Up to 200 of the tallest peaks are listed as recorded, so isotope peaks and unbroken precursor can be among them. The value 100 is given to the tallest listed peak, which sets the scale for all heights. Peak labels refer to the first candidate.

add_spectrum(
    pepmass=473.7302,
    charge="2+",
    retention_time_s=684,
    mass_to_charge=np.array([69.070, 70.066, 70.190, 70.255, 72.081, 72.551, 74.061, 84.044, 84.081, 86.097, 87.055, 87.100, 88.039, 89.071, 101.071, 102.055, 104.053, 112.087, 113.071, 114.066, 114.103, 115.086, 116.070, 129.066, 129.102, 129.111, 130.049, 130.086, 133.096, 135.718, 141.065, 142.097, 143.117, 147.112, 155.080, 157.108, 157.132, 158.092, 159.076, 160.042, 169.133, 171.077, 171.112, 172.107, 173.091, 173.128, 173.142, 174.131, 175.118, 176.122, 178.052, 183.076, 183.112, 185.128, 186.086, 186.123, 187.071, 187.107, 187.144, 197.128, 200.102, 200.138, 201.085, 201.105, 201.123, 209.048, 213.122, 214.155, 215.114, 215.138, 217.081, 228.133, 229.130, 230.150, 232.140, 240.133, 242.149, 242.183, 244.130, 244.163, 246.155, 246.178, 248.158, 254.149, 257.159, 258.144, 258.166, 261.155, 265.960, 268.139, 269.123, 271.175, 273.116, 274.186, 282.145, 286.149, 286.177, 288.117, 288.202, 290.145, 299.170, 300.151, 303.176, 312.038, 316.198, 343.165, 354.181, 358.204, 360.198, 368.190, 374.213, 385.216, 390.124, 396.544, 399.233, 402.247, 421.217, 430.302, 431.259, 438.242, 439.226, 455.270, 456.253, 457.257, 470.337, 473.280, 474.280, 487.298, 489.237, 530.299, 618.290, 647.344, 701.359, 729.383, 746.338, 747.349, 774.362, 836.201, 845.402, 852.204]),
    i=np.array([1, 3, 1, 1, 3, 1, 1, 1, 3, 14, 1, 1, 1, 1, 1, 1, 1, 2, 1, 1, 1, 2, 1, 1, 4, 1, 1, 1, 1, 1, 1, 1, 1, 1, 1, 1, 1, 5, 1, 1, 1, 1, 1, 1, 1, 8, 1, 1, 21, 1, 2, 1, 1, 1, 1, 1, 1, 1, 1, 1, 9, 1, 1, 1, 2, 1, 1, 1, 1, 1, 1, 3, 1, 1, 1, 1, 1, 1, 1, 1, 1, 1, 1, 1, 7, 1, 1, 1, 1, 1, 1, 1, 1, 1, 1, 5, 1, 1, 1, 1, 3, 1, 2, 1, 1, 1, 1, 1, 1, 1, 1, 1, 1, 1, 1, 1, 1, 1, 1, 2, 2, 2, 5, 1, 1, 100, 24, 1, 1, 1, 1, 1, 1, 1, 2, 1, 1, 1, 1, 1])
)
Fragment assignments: 84.044 = imm E-H2O | 86.097 = imm L/I | 87.100 = imm L/I+i | 101.071 = internal-GA-CO | 102.055 = imm E | 112.087 = imm R-NH3 | 129.066 = internal-GA | 129.111 = imm R | 143.117 = internal-LG-CO | 157.108 = y1-H2O | 158.092 = y1-NH3 | 159.076 = internal-EG-CO | 171.112 = internal-LG | 173.091 = internal-AE-CO | 173.128 = a2 | 174.131 = a2+i | 175.118 = y1 | 176.122 = y1+i | 183.076 = internal-AE-H2O | 183.112 = b2-H2O | 186.086 = internal-GAG | 187.071 = internal-EG | 201.085 = internal-AE | 201.123 = b2 | 215.114 = y2-NH3 | 230.150 = a3 | 232.140 = y2 | 240.133 = b3-H2O | 242.149 = internal-LGA | 258.144 = b3 | 286.149 = y3-NH3 | 303.176 = y3 | 343.165 = y4-NH3 | 360.198 = y4 | 421.217 = y9-H2O^2 | 489.237 = y5 | 618.290 = y6 | 746.338 = y8
Best match: SLGAEEGAGR (0.99)
Modified residues: none
Molecular formula: C37H63N13O16
Calculated monoisotopic mass: 945.4516 Da
Matched intensity: 27%
Organism: Nitrospira moscoviensis
Order taken from the database: S1-L2

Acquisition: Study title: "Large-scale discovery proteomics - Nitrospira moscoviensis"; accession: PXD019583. This one is from Nitrospira moscoviensis. Sample details: run type: fraction series; strain: M-1; genome: NZ_CP011801.1; material: cells; medium: NOB mineral salts medium with nitrite; setting: membrane bioreactor, steady state; extract: soluble protein fraction, high pH reversed-phase fractionated; fraction: high pH fraction 1. Digest: trypsin. MS used: Q Exactive.